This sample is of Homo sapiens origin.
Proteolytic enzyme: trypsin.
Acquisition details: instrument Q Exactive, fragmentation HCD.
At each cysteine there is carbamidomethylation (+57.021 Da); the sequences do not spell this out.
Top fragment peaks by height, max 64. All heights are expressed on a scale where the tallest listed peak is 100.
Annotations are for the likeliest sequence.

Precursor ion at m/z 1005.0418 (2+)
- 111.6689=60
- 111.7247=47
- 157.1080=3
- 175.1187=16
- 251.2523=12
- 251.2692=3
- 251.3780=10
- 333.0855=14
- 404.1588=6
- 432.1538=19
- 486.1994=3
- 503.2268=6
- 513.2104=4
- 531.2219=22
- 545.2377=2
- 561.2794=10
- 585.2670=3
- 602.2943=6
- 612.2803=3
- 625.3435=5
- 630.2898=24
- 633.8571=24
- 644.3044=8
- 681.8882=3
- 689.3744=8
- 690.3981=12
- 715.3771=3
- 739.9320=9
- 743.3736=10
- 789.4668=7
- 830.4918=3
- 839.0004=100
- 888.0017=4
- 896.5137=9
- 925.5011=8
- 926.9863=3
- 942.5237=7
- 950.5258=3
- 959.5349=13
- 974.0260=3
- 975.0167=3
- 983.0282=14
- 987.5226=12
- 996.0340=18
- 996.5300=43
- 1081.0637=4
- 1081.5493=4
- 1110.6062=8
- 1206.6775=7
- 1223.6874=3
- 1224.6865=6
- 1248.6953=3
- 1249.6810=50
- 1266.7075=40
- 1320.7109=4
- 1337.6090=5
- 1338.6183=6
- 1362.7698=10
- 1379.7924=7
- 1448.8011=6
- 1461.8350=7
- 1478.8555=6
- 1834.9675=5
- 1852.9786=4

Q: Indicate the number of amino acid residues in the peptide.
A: It has 19 residues.

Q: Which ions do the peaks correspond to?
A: y1 at 175.1187; y5 at 561.2794; y6 at 689.3744; y8 at 942.5237; y12 at 1266.7075; y12++ at 633.8571; y13 at 1379.7924; y13++ at 690.3981; y14 at 1478.8555; y14++ at 739.9320; y15++ at 789.4668; y16++ at 839.0004; y17++ at 896.5137; b3 at 333.0855; b4 at 432.1538; b5 at 531.2219; b6 at 630.2898; b7 at 743.3736; b13 at 1320.7109; b14 at 1448.8011; b18 at 1834.9675; y1-H2O at 157.1080; y8-NH3 at 925.5011; y12-H2O at 1248.6953; y12-NH3 at 1249.6810; y12-NH3++ at 625.3435; y13-NH3 at 1362.7698; y13-NH3++ at 681.8882; y14-NH3 at 1461.8350; y16-NH3++ at 830.4918; y17-NH3++ at 888.0017; b5-H2O at 513.2104; b6-H2O at 612.2803; a4 at 404.1588; a5 at 503.2268; a6 at 602.2943; a7 at 715.3771; precursor-H2O++ at 996.0340; precursor-NH3++ at 996.5300

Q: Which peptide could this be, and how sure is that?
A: GCDVVVIPAGVPRKPGMTR, 0.99

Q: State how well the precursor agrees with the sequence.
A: Theoretical m/z 1005.0428; mass error -1.0 ppm.